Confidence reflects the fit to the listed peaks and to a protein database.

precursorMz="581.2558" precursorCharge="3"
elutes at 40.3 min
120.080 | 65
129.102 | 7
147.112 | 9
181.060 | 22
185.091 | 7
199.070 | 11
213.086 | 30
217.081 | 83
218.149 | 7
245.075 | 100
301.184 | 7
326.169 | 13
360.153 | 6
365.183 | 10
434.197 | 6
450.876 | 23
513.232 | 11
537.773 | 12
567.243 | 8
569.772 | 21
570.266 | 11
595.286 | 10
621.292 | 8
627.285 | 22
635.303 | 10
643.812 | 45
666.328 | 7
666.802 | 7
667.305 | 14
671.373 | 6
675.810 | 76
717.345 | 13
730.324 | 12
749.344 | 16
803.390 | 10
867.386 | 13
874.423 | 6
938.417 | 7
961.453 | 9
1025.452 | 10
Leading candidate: DEFPDLSAHNNHM[+15.9949]AK
Estimated probability: 99%
Mods: oxidation on M13
From protein: Creatine kinase B-type (CKB, P12277)
Protein's organism: Homo sapiens
Precursor neutral mass: 1740.746 Da
Stretches of unproven order: D1-E2, N10-H12
Peaks accounted for: immonium F 120.080, y(1)-H2O+ 129.102, y(1)+ 147.112, internal-PD-CO 185.091, internal-PD 213.086, a(2)+ 217.081, y(2)+ 218.149, b(2)+ 245.075, y(3)-CH4SO+ 301.184, internal-PDL 326.169, internal-FPD 360.153, y(3)+ 365.183, y(7)++ 434.197, y(12)+++ 450.876, y(9)++ 513.232, y(10)-CH4SO++ 537.773, y(10)++ 569.772, y(11)-CH4SO++ 595.286, internal-PDLSAH 621.292, y(11)++ 627.285, y(12)-CH4SO++ 643.812, y(6)-CH4SO+ 666.328, y(12)-H2O++ 666.802, y(12)++ 675.810, y(13)-CH4SO++ 717.345, y(6)+ 730.324, y(13)++ 749.344, y(7)-CH4SO+ 803.390, y(7)+ 867.386, y(8)-CH4SO+ 874.423, y(8)+ 938.417, y(9)-CH4SO+ 961.453, y(9)+ 1025.452

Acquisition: Sample: Homo sapiens. The experiment used HCD for fragmentation.